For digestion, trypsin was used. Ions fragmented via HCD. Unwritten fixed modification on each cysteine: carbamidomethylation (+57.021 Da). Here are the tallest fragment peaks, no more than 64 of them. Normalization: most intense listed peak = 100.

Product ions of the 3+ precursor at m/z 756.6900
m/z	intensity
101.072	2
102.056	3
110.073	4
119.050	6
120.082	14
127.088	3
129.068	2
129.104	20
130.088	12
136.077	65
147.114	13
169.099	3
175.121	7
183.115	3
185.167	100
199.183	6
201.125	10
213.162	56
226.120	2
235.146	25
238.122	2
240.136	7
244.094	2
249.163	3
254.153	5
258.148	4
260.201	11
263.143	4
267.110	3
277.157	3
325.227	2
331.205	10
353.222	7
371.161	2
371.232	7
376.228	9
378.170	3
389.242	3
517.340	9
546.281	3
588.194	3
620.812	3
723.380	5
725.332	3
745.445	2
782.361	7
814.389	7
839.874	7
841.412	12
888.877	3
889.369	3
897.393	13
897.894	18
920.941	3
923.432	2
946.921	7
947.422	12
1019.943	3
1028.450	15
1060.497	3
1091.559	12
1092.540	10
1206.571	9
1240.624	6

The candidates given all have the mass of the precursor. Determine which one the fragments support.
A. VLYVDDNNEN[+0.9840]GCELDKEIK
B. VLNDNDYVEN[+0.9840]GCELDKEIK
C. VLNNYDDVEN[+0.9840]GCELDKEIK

A - VLYVDDNNEN[+0.9840]GCELDKEIK.

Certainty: high, 98%
Assignments: a2 = 185.167, immonium Y = 136.077, b2 = 213.162, internal-YV-CO = 235.146, y1-H2O = 129.104, y15++ iso1 = 897.894, y17++ = 1028.450, y1 = 147.114, y15++ = 897.393, y16++ iso1 = 947.422, y9 = 1091.559, y1-NH3 = 130.088, y2 = 260.201, y4 = 517.340, y10 = 1206.571, b3 = 376.228, y16++ = 946.921, y13++ = 782.361, y3-H2O = 371.232, y14++ = 839.874, internal-KE-H2O = 240.136, internal-YV = 263.143, internal-KE = 258.148, y3 = 389.242, internal-YVD = 378.170, y9++ = 546.281, internal-LY-CO = 249.163, y17-NH3++ = 1019.943, y15-NH3++ = 888.877, immonium E = 102.056, y12++ = 725.332, internal-LY = 277.157, y6 = 745.445, internal-NE = 244.094